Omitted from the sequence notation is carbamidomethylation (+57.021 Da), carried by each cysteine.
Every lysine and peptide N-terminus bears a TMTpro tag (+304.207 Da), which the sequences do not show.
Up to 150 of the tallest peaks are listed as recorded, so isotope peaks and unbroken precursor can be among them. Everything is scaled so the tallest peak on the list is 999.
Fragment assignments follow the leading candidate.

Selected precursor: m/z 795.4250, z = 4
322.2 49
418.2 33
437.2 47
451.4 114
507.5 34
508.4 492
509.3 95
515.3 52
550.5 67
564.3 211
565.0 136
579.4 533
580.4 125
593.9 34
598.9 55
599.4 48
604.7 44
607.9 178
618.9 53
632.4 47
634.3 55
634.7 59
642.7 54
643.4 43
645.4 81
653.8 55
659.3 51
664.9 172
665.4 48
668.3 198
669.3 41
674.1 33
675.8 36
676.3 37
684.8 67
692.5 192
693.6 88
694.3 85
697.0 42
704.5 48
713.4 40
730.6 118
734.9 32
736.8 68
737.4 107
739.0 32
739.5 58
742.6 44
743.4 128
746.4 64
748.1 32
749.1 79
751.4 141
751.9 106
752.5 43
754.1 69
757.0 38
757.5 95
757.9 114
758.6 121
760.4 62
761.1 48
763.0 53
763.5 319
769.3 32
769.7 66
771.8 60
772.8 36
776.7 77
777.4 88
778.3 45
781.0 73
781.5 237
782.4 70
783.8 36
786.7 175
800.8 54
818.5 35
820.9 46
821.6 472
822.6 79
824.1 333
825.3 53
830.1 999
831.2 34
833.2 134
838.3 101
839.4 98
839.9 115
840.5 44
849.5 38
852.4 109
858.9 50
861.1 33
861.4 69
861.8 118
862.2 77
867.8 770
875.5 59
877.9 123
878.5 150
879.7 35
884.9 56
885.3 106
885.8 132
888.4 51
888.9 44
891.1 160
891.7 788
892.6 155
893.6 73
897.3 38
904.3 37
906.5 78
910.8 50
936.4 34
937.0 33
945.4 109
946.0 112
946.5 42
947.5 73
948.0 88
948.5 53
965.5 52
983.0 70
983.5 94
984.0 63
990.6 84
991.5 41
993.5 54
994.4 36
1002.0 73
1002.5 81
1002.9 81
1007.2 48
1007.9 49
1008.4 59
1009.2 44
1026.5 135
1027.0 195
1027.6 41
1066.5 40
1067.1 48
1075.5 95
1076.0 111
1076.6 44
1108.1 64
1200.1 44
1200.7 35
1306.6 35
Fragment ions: 451.4 (y1+); 508.4 (y2+); 579.4 (y3+); 692.5 (y4+); 821.6 (y5+); 892.6 (y6+); 645.4 (y9++); 751.4 (y11++); 833.2 (y12++); 983.5 (y15++); 1026.5 (y16++); 818.5 (b4+); 990.6 (b6+); 564.3 (b7++); 607.9 (b8++); 757.9 (b11++); 945.4 (b14++); 1075.5 (b16++); 763.5 (b17+++); 830.1 (b19+++); 867.8 (b20+++); 509.3 (y2+ M+1); 580.4 (y3+ M+1); 693.6 (y4+ M+1); 822.6 (y5+ M+1); 893.6 (y6+ M+1); 991.5 (b6+ M+1)
Best hit: LTIWGN(+0.98)HSATQYPDIFHAEIAGK
Est. probability: 0.90
Precursor error: -1.1 ppm | Explained intensity: 39% | Bond coverage: 14 of 22 | Source protein: Malate dehydrogenase (mdh, A0A291QDZ5) | Protein positions: 182-204 | Observed mass: 3177.671 Da | Order not fixed by the main ion series: L1-W4, G5-N6, A9-Q11, P13-D14, I15-F16

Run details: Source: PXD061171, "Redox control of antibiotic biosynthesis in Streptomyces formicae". The sample comes from Streptomyces formicae. Sample conditions: material: whole-cell biomass; medium: SFM agar; time: 5 days growth. The digestion used trypsin. Tandem mass spectra were obtained on Orbitrap Eclipse by means of CID fragmentation. Expect fragment mass errors of up to 0.5 m/z.